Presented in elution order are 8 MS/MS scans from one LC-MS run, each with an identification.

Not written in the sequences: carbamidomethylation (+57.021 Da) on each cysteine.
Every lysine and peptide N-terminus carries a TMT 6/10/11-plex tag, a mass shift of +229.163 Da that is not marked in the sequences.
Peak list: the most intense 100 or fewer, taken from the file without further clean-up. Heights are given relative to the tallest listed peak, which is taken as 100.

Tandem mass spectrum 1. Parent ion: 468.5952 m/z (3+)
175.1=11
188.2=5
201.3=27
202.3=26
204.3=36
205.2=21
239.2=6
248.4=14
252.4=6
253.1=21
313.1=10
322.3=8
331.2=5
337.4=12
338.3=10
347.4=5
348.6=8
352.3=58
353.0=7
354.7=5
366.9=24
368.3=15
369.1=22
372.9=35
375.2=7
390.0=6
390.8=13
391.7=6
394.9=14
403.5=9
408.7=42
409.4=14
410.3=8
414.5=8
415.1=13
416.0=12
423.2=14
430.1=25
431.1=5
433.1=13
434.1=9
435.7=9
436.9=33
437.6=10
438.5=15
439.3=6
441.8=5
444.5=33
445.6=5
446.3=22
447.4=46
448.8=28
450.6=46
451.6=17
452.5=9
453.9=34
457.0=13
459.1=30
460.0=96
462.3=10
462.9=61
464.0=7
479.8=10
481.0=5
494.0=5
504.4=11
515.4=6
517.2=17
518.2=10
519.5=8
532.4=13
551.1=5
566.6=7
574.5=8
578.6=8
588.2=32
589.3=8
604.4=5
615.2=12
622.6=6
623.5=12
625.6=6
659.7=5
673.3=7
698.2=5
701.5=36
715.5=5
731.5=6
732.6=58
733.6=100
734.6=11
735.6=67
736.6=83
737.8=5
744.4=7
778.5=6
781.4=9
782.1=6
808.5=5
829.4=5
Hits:
- HHAQLAAAAER [0.99]
Bonds covered: 8 of 10
Marked peaks:
175.1,y1
352.3,b4(2+)
375.2,y3
408.7,b5(2+)
444.5,b6(2+)
446.3,y4
450.6,y9(2+)
462.9,prec-H2O(3+)
479.8,b7(2+)
504.4,b2
515.4,b8(2+)
517.2,y5
588.2,y6
589.3,y6+i
701.5,y7
829.4,y8

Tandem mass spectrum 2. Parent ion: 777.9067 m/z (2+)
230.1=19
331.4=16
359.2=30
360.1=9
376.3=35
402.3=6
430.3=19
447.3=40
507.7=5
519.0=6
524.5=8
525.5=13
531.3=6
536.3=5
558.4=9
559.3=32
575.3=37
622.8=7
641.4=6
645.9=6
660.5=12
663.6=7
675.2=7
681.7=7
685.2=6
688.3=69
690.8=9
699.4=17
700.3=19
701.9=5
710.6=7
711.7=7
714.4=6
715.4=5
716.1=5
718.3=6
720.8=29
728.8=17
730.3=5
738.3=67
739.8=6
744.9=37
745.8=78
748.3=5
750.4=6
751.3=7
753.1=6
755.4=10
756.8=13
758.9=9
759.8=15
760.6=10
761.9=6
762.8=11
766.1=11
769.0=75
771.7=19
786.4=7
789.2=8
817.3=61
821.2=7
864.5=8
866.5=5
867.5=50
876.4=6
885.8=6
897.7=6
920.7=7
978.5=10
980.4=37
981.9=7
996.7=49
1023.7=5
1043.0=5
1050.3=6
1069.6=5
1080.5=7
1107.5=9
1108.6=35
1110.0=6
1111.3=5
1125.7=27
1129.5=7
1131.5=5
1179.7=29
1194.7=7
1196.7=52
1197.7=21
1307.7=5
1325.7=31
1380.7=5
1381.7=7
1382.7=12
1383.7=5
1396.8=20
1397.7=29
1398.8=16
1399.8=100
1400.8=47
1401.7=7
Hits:
- EAEEEYQAK [0.99]
Bonds covered: 8 of 8
Marked peaks:
331.4,a1
359.2,b1
360.1,b1+i
376.3,y1
402.3,a2
430.3,b2
447.3,y2
531.3,a3
558.4,y3-NH3
559.3,b3
575.3,y3
688.3,b4
738.3,y4
769.0,prec-H2O(2+)
817.3,b5
867.5,y5
978.5,y6-H2O
980.4,b6
996.7,y6
1080.5,a7
1107.5,y7-H2O
1108.6,b7
1125.7,y7
1179.7,b8 or y8-NH3
1196.7,y8
1197.7,y8+i

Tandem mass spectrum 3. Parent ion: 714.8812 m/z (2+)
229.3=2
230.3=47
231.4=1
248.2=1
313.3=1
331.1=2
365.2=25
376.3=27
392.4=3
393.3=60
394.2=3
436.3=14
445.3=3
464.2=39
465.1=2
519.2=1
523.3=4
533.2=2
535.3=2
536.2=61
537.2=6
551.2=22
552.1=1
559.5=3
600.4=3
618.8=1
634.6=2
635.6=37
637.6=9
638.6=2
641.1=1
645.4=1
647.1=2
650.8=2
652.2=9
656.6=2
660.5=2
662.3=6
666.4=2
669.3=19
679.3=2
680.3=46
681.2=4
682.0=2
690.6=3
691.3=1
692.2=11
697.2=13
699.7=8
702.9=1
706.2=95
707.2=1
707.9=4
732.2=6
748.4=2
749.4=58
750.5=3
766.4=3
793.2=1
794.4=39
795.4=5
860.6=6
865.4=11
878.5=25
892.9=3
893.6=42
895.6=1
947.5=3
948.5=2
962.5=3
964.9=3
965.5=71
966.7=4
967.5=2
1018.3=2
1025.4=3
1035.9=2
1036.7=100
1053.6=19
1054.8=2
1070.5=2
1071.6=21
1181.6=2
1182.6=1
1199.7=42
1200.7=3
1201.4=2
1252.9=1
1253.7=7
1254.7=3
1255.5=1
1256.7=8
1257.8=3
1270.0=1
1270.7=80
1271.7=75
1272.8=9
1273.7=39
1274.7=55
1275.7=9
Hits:
- YASENVCK [0.99]
Bonds covered: 7 of 7
Marked peaks:
365.2,a1
376.3,y1
393.3,b1
394.2,b1+i
436.3,a2
464.2,b2
465.1,b2+i
523.3,a3
536.2,y2
537.2,y2+i
551.2,b3
552.1,b3+i
635.6,y3
662.3,b4-H2O
680.3,b4
681.2,b4+i
706.2,prec-H2O(2+)
749.4,y4
750.5,y4+i
766.4,a5
794.4,b5
795.4,b5+i
860.6,y5-H2O
865.4,a6
878.5,y5
893.6,b6
947.5,y6-H2O
965.5,y6
966.7,y6+i
1025.4,a7
1036.7,y7
1053.6,b7

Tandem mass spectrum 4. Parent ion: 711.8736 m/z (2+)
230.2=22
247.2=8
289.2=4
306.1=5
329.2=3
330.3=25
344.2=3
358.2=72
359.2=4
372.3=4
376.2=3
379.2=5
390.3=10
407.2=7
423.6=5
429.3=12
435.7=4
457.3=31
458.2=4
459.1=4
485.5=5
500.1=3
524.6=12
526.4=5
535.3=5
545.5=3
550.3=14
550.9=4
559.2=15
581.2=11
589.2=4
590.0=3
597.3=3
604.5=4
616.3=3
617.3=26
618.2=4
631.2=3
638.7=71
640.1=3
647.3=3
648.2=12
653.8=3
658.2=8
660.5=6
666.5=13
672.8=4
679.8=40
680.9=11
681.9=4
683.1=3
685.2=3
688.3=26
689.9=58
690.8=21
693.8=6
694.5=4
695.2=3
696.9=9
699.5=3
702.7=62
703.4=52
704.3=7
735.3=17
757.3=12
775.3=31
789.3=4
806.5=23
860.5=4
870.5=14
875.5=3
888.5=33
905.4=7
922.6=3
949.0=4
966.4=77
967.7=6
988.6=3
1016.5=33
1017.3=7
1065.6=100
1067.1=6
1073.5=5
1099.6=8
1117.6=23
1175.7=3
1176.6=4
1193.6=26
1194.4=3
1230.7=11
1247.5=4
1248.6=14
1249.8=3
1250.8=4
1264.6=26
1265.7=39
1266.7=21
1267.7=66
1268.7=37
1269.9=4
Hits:
- QVCASLQTMR [0.99]
Bonds covered: 9 of 9
Marked peaks:
289.2,y2-NH3
306.1,y2
330.3,a1
358.2,b1
359.2,b1+i
390.3,y3-NH3
407.2,y3
429.3,a2
457.3,b2
458.2,b2+i
535.3,y4
589.2,a3
617.3,b3
618.2,b3+i
688.3,b4
702.7,prec-H2O(2+)
735.3,y6
757.3,b5-H2O
775.3,b5
789.3,y7-NH3
806.5,y7
860.5,a6
870.5,b6-H2O
888.5,b6
966.4,y8
988.6,a7
1016.5,b7
1017.3,b7+i
1065.6,y9
1099.6,b8-H2O
1117.6,b8
1230.7,b9-H2O
1248.6,b9
1249.8,b9+i

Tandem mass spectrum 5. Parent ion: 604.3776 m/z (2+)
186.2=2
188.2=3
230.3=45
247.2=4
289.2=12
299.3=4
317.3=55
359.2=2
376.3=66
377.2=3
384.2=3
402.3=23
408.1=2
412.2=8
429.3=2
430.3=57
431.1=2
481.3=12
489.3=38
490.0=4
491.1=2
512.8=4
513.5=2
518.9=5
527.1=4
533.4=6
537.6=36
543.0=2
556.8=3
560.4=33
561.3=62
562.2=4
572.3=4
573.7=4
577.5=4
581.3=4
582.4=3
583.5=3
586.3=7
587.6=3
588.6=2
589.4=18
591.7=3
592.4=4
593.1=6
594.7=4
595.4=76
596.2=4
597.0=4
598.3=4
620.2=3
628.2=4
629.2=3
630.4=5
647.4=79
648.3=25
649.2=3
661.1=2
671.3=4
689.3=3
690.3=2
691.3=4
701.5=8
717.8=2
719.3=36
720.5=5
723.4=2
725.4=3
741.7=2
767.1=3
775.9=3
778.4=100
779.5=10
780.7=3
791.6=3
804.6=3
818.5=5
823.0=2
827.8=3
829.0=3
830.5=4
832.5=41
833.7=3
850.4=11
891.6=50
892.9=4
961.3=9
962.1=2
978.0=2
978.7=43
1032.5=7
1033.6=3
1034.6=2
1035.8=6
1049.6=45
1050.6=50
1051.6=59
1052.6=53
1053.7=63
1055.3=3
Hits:
- SIMSALK [0.99]
Bonds covered: 6 of 6
Marked peaks:
289.2,a1
317.3,b1
359.2,y1-NH3
376.3,y1
377.2,y1+i
402.3,a2
412.2,b2-H2O
430.3,b2
431.1,b2+i
489.3,y2
533.4,a3
560.4,y3
561.3,b3
562.2,b3+i
595.4,prec-H2O(2+)
647.4,y4
701.5,b5-H2O
719.3,b5
720.5,b5+i
778.4,y5
779.5,y5+i
832.5,b6
891.6,y6

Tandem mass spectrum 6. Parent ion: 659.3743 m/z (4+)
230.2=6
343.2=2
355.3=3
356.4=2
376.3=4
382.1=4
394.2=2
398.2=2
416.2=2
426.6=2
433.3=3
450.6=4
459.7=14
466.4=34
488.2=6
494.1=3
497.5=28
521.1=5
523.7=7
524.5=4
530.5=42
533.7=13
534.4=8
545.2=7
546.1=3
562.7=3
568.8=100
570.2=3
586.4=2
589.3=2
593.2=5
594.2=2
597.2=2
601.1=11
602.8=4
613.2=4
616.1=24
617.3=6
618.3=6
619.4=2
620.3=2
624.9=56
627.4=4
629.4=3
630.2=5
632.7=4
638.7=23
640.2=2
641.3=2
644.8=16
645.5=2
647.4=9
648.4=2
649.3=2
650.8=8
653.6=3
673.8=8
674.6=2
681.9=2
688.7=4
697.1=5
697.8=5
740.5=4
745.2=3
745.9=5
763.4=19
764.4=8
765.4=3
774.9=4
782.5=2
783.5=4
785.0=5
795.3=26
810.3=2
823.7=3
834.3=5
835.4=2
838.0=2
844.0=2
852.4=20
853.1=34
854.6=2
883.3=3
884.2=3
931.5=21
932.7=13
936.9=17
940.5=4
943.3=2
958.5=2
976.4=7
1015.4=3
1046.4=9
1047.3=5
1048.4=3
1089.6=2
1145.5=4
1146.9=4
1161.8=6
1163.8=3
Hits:
- DNLHKPNVLVDPAFAEQLR [0.99]
Bonds covered: 10 of 18
Marked peaks:
416.2,y3
466.4,y8(2+)
497.5,b9(3+)
530.5,b10(3+)
533.7,b5(2+)
545.2,y4
568.8,b11(3+)
601.1,b12(3+)
616.1,y5
624.9,b13(3+)
763.4,y6
764.4,y6+i
795.3,b10(2+)
852.4,b11(2+)
931.5,y8
932.7,y8+i
936.9,b13(2+)
1046.4,y9
1047.3,y9+i
1163.8,b6

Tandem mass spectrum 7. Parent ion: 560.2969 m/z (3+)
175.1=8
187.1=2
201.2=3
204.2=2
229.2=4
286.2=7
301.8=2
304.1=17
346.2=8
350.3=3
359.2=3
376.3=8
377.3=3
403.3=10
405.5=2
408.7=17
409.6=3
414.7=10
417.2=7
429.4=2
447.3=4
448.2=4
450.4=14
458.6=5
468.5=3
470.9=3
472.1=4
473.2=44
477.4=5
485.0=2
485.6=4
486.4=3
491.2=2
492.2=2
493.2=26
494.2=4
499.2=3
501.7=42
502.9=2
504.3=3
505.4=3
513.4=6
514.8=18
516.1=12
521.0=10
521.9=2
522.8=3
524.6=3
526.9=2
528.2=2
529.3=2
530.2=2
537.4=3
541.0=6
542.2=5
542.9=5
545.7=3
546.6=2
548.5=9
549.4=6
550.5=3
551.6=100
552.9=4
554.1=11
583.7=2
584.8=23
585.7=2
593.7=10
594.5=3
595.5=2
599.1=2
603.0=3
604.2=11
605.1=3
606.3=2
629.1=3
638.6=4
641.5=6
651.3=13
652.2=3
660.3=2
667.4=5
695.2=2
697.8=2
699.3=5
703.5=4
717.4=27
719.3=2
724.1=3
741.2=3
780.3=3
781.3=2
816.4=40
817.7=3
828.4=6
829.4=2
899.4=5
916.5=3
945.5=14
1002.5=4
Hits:
- AVLWEAESAFNGR [0.90]
Bonds covered: 7 of 12
Marked peaks:
175.1,y1
346.2,y3
414.7,b5(2+)
450.4,b6(2+)
493.2,y4
494.2,y4+i
513.4,b3
514.8,b7(2+)
584.8,b9-H2O(2+)
593.7,b9(2+)
651.3,y6
652.2,y6+i
780.3,y7
828.4,b5
829.4,b5+i
899.4,b6

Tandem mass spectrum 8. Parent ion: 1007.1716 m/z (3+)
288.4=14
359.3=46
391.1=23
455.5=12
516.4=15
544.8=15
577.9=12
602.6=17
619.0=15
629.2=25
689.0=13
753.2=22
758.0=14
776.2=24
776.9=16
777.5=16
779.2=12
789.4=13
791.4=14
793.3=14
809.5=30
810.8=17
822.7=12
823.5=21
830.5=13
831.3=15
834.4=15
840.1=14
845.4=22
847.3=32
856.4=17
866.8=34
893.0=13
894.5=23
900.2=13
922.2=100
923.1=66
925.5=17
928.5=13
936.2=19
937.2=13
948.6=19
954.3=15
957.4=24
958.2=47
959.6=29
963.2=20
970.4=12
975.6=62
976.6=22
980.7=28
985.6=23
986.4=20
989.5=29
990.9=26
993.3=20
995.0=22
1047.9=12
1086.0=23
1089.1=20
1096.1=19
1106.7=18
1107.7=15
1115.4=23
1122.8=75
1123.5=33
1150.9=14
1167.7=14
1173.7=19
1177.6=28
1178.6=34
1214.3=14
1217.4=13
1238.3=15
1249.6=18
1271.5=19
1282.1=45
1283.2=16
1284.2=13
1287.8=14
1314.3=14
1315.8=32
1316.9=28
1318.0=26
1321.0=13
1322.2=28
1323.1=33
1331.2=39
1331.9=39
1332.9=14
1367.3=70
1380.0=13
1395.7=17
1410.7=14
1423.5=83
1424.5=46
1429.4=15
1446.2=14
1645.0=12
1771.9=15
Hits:
- GFGYVSFQTVEQAQAAMQAM(+15.99)NGVAIR [0.98]
Bonds covered: 12 of 25
Marked peaks:
288.4,y2
359.3,y3
689.0,y13(2+)
822.7,b13(2+)
830.5,y8-NH3
847.3,y8
922.2,b15(2+)
975.6,y9
976.6,y9+i
1106.7,y10
1107.7,y10+i
1122.8,b19(2+)
1177.6,y11
1282.1,b22(2+)
1315.8,b10
1316.9,b10+i
1331.2,b23(2+)
1423.5,b25(2+)
1771.9,b14

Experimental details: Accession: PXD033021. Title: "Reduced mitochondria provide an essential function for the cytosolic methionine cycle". The sample analysed here came from Paratrimastix pyriformis. The study maps the subcellular proteome of the free-living anaerobic flagellate Paratrimastix pyriformis, which has reduced mitochondria, using LOPIT. Differential centrifugation fractions were TMT-labelled, pooled into one multiplex and split into high-pH reversed-phase fractions, to assign proteins to organelles including those of one-carbon folate metabolism. Recorded for this sample: material: cells; tmt channels: differential centrifugation subcellular fractions (LOPIT). Peptides were generated by digestion with trypsin. Acquisition details: instrument Orbitrap Fusion, fragmentation CID. MS2 resolution: low (0.5 m/z tolerance).